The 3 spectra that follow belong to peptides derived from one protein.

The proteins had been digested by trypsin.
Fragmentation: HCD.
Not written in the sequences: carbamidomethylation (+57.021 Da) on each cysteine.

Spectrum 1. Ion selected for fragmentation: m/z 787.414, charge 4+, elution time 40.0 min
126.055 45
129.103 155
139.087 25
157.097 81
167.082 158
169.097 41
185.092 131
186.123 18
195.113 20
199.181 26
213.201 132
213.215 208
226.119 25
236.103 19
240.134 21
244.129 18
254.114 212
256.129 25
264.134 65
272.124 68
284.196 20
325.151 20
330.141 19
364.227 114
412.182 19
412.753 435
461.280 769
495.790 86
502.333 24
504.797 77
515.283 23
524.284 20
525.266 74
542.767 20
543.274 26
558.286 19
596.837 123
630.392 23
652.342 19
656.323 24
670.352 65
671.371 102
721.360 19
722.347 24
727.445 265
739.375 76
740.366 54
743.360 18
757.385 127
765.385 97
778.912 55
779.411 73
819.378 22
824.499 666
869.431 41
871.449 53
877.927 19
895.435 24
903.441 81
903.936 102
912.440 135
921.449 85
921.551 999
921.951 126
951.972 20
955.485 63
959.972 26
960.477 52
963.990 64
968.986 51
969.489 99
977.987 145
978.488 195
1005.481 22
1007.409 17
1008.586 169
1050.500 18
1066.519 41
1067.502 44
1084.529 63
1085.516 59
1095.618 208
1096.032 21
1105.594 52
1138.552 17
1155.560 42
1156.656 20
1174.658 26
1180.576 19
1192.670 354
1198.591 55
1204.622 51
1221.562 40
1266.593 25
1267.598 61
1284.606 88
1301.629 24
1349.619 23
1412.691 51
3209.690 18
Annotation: {"y4+": 502.333, "y5+ +Q": 630.392, "y6+ +P": 727.445, "y6++": 364.227, "y7+ +P": 824.499, "y7++": 412.753, "y8+ +P": 921.551, "y8++": 461.280, "y9+ +S": 1008.586, "y9++": 504.797, "y10+ +S": 1095.618, "y11+ +P": 1192.670, "y11++": 596.837, "b6+": 670.352, "b7+ +S": 757.385, "b9+ +PT": 955.485, "b10+ +E": 1084.529, "b10++": 542.767, "b11+ +A": 1155.560, "b12+ +E": 1284.606, "b13+ +K": 1412.691, "b17++": 877.927, "b18++ +S": 921.449, "b19++ +L": 977.987, "y3-H2O++": 186.123, "y9-H2O++": 495.790, "y11-H2O+": 1174.658, "b5-H2O+": 524.284, "b5-NH3+": 525.266, "b6-H2O+": 652.342, "b7-H2O+": 739.375, "b7-NH3+": 740.366, "b10-H2O+": 1066.519, "b10-NH3+": 1067.502, "b12-H2O+": 1266.593, "b18-H2O++": 912.440, "b19-H2O++": 968.986, "int(SP-CO)": 157.097, "int(SP-H2O)": 167.082, "int(PA)": 169.097, "int(SP)": 185.092, "int(PP)": 195.113, "int(PQ)": 226.119, "int(PSS-H2O)": 254.114, "int(PAS)": 256.129, "int(PSS)": 272.124, "int(NQS)": 330.141, "int(PASSSL)": 543.274, "int(PTEAEK)": 656.323, "b18++ isotope": 921.951, "b19-H2O++ isotope": 969.489, "b19++ isotope": 978.488}
First choice: EGLKNQSPTEAEKPASSSLPSSPPPQLLTR
Confidence: near certain
Likely also present: ILGADTSVDLEETGR, charge 2, m/z 788.40; its peaks: b3+ 284.196, y9+ 1005.481, y11+ 1221.562, y13+ 1349.619

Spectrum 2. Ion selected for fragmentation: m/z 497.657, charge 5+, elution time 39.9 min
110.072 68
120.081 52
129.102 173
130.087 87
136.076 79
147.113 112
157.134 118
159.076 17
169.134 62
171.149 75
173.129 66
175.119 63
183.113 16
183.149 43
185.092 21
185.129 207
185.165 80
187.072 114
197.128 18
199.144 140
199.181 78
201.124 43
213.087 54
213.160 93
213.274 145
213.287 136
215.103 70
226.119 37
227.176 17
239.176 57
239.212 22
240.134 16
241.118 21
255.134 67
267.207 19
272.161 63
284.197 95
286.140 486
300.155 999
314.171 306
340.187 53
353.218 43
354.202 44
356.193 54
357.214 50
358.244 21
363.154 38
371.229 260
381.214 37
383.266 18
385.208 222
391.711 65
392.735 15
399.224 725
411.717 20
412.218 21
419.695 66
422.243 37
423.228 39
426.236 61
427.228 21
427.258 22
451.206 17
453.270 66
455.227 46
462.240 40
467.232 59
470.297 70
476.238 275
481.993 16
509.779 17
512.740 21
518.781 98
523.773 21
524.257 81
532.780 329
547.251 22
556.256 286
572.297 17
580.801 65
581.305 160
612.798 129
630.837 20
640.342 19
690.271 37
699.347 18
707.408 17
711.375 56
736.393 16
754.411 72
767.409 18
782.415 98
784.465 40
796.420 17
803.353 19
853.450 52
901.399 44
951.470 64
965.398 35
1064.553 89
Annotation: {"y1+ +K": 147.113, "y3+ +M[Oxidation]K": 422.243, "y7++": 455.227, "y8++ +D": 512.740, "y9++ +S": 556.256, "y10++ +L": 612.798, "b2+ +LL": 227.176, "b7++": 411.717, "b8+ +E": 951.470, "b8++": 476.238, "b9+ +L": 1064.553, "b9++": 532.780, "b10++ +P": 581.305, "b11++ +V": 630.837, "y1-H2O+": 129.102, "y1-NH3+": 130.087, "y3-CH4SO+": 358.244, "y7-CH4SO++": 423.228, "y9-CH4SO++": 524.257, "y9-H2O++": 547.251, "y10-CH4SO++": 580.801, "b8-H2O++": 467.232, "b9-H2O++": 523.773, "b10-H2O++": 572.297, "a2+": 199.181, "int(ELP)": 340.187, "Imm-H": 110.072, "Imm-F": 120.081, "b7++ isotope": 412.218}
First choice: LLHSFHSELPVLSDSERDM[Oxidation]KK
Confidence: near certain

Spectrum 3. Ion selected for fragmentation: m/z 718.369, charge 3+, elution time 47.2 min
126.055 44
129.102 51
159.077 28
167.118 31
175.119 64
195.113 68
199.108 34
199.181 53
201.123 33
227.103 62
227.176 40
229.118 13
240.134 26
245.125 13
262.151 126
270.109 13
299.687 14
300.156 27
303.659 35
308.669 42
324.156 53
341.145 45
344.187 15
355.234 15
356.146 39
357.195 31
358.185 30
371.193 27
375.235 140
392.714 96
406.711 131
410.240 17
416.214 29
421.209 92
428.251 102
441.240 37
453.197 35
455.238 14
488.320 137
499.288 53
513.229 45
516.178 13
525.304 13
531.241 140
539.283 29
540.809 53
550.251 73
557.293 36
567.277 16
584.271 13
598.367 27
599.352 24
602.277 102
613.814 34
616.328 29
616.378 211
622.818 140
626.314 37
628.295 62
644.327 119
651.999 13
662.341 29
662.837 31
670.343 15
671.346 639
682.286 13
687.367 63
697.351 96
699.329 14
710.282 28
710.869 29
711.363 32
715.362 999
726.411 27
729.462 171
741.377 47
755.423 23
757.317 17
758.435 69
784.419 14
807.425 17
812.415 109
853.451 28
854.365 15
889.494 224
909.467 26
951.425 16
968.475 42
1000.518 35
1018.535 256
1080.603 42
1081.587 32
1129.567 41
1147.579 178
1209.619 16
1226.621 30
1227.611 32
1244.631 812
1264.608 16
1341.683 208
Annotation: {"y1+ +R": 175.119, "y2+ +S": 262.151, "y3+ +L": 375.235, "y4+ +L": 488.320, "y5+ +Q": 616.378, "y6+ +L": 729.462, "y7+ +C": 889.494, "y8+ +E": 1018.535, "y9+ +E": 1147.579, "y10+ +P": 1244.631, "y10++": 622.818, "y11+ +P": 1341.683, "y11++": 671.346, "b2+ +AS": 159.077, "b4+ +EK": 416.214, "b5+ +D": 531.241, "b6+ +I": 644.327, "b7+ +A": 715.362, "b7++": 358.185, "b8+ +P": 812.415, "b8++": 406.711, "b9+ +P": 909.467, "b9++": 455.238, "b12+ +PEE": 1264.608, "y2-NH3+": 245.125, "y5-H2O+": 598.367, "y5-NH3+": 599.352, "y5-H2O++": 299.687, "y8-H2O+": 1000.518, "y9-H2O+": 1129.567, "y10-H2O+": 1226.621, "y10-NH3+": 1227.611, "y10-H2O++": 613.814, "y11-H2O++": 662.341, "y11-NH3++": 662.837, "y12-H2O++": 710.869, "y12-NH3++": 711.363, "b3-H2O+": 270.109, "b5-H2O+": 513.229, "b6-H2O+": 626.314, "b7-H2O+": 697.351, "a6+": 616.328, "a7+": 687.367, "a8+": 784.419, "int(PP-CO)": 167.118, "int(PP)": 195.113, "int(PE-CO)": 199.108, "int(LL-CO)": 199.181, "int(LS)": 201.123, "int(PE)": 227.103, "int(LL)": 227.176, "int(DI)": 229.118, "int(DIA)": 300.156, "int(PPE)": 324.156, "int(LQL)": 355.234, "int(PEE)": 356.146, "int(PPPE)": 421.209, "int(KDIA)": 428.251, "int(PPEE)": 453.197, "int(PEEC)": 516.178, "int(PPPEE)": 550.251, "int(PPPEEC)": 710.282, "int(PEECLQ)": 757.317}
First choice: ASEKDIAPPPEECLQLLSR
Confidence: near certain

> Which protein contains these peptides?
Nuclear pore complex protein Nup88 (NUP88, Q99567, Homo sapiens).

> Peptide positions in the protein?
EGLKNQSPTEAEKPASSSLPSSPPPQLLTR (29-58), ASEKDIAPPPEECLQLLSR (549-567), LLHSFHSELPVLSDSERDMKK (643-663).

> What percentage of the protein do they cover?
Sequence coverage: 70/741 residues, 9%.